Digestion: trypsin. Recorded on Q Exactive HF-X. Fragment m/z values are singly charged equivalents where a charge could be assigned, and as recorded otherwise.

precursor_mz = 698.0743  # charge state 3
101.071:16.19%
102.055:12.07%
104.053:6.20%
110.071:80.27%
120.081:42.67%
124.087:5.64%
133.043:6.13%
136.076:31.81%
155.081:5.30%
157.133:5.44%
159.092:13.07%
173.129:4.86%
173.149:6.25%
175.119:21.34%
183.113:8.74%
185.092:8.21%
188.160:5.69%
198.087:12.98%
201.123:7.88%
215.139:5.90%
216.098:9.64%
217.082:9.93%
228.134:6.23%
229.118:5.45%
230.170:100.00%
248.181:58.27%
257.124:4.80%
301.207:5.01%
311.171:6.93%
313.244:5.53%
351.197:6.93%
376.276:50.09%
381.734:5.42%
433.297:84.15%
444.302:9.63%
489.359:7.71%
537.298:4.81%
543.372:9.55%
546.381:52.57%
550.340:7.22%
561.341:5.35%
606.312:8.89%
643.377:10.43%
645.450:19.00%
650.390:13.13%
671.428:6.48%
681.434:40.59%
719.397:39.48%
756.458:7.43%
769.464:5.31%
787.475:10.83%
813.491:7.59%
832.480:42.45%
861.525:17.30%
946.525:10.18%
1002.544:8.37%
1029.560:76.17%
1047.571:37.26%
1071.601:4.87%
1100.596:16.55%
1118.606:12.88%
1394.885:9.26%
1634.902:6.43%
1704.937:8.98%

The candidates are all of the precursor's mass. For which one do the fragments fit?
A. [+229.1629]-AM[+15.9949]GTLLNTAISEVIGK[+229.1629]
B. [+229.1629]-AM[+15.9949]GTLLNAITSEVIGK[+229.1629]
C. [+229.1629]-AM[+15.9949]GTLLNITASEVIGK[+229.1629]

Answer: A

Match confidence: 0.99
Annotation: [(102.06, "imm E"), (104.05, "imm M"), (173.13, "int IS-28"), (183.11, "int IS-18"), (198.09, "int NT-18"), (201.12, "int IS"), (215.14, "int TL"), (216.10, "int NT"), (217.08, "int SE"), (228.13, "int LN"), (229.12, "int EV"), (230.17, "intact tag"), (301.21, "b1"), (376.28, "y1"), (433.30, "y2"), (546.38, "y3"), (606.31, "b4"), (645.45, "y4"), (719.40, "b5"), (832.48, "b6"), (861.53, "y6"), (946.53, "b7"), (1029.56, "b8-18"), (1047.57, "b8"), (1100.60, "b9-18"), (1118.61, "b9")]